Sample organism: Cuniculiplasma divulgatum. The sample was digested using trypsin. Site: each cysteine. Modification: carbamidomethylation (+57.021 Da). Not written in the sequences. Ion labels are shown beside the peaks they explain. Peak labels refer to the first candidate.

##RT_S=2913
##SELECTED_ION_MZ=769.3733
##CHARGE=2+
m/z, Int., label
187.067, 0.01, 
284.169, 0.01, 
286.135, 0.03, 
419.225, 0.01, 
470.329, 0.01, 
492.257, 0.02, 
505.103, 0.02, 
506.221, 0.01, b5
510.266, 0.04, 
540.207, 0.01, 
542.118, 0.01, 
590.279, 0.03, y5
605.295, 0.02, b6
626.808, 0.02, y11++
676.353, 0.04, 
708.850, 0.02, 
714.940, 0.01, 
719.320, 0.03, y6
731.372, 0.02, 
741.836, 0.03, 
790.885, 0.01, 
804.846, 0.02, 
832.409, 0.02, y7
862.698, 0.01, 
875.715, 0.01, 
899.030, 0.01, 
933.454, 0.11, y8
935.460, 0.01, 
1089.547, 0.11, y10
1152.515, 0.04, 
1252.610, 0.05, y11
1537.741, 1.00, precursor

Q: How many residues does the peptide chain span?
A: 14 residues.

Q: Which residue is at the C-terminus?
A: K (lysine).

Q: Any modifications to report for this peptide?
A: No, nothing to report.

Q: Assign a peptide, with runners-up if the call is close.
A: GEVYGVTLEGQEEK [near certain, 99%]

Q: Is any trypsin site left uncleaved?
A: Zero.